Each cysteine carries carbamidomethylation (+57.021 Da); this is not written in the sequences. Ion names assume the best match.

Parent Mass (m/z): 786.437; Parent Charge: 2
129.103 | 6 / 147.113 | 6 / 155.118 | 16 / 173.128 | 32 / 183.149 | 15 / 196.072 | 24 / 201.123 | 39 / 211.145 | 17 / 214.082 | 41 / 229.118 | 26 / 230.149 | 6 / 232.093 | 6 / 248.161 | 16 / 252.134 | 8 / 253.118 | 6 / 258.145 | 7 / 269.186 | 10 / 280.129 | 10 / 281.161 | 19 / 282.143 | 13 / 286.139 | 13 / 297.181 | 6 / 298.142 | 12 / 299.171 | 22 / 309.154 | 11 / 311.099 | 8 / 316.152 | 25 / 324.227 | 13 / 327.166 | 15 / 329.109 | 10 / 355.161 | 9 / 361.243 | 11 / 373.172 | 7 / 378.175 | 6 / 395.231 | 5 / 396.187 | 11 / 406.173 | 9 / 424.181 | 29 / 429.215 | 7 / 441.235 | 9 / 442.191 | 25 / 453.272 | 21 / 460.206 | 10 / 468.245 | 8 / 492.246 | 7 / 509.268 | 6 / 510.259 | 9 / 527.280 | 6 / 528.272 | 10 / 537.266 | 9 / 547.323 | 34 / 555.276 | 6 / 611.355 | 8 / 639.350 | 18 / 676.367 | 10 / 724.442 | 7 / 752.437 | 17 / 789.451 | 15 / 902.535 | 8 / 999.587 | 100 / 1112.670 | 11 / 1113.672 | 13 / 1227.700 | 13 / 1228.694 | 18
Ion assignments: 129.103 = y1-H2O, 147.113 = y1, 214.082 = b3-H2O, 230.149 = y2-H2O, 232.093 = b3, 248.161 = y2, 298.142 = int(SID-H2O), 316.152 = int(SID), 324.227 = int(LPL), 327.166 = b4-H2O, 361.243 = y3, 429.215 = int(LEW), 442.191 = b5-H2O, 453.272 = int(PLLE), 460.206 = b5, 547.323 = y4, 555.276 = b6-H2O, 639.350 = int(PLLEW), 676.367 = y5, 752.437 = int(PLLEWL), 789.451 = y6, 902.535 = y7, 999.587 = y8, 1112.670 = y9, 1113.672 = y9 isotope, 1227.700 = y10, 1228.694 = y10 isotope
Candidate peptides:
  GSSIDLPLLEWLTK, probability 99%
PTMs: none
Formula: C73H118N16O22
Calculated monoisotopic mass: 1570.8607 Da
Bonds covered: 11 of 13
Protein: Guanine deaminase (GDA, Q9Y2T3)
Residues: 92-105
Organism: Homo sapiens
Residues whose order the peaks leave open: G1-S3

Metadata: Taxonomy: Homo sapiens. Fragmentation used: HCD.